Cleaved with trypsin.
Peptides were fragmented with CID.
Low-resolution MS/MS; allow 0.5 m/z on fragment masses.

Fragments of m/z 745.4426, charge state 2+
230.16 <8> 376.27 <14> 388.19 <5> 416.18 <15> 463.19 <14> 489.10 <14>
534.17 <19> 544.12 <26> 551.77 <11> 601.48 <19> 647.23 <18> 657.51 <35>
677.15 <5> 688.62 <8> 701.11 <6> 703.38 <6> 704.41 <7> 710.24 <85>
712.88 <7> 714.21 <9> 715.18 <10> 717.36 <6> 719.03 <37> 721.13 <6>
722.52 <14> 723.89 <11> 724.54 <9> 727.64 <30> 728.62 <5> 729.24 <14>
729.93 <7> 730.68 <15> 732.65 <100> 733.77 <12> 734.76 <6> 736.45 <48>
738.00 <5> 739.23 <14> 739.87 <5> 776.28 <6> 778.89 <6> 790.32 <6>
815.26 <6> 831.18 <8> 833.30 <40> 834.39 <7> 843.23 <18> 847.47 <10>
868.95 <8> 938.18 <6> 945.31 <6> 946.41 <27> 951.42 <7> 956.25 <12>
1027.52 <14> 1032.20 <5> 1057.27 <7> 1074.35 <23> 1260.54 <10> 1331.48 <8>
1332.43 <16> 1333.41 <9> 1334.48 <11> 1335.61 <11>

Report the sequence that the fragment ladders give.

Precursor m/z 745.4426 at 2+ works out to 1488.871 Da neutral mass.

Start at 19.018 (water plus a proton) and follow the y series from the C-terminus:
y1 376.27: +357.25 = K(+229.16)
y2 463.19: +86.92 = S
y3 534.17: +70.98 = A
y4 647.23: +113.06 = L/I
y5 776.28: +129.05 = E
y6 833.30: +57.02 = G
y7 946.41: +113.11 = L/I
y8 1074.35: +127.94 = Q
Difference between MH+ and the last y ion: 415.53 = W with the terminal +229.16

b-ion ladder, read starting at the N-terminus, from a single proton (1.007):
b1 416.18: +415.17 = W with the terminal +229.16
b2 544.12: +127.94 = Q
b3 657.51: +113.39 = L/I
b4 714.21: +56.70 = G
b5 843.23: +129.02 = E
b6 956.25: +113.02 = L/I
b7 1027.52: +71.27 = A
From the final b ion to the whole peptide (MH+ minus water): 444.35 = a gap (could be K(+229.16) + S, in either order)

It matches [TMT6plex]-WQIGEIASK[TMT6plex], which is 1488.871 Da by calculation. The steps do not tell L from I, so the letters chosen there are not shown by the ladders.

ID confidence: 99%
Ions assigned: 376.27 y1 | 388.19 a1 | 416.18 b1 | 463.19 y2 | 534.17 y3 | 544.12 b2 | 647.23 y4 | 657.51 b3 | 714.21 b4 | 736.45 precursor-H2O(2+) | 776.28 y5 | 833.30 y6 | 834.39 y6 iso1 | 843.23 b5 | 946.41 y7 | 956.25 b6 | 1027.52 b7 | 1074.35 y8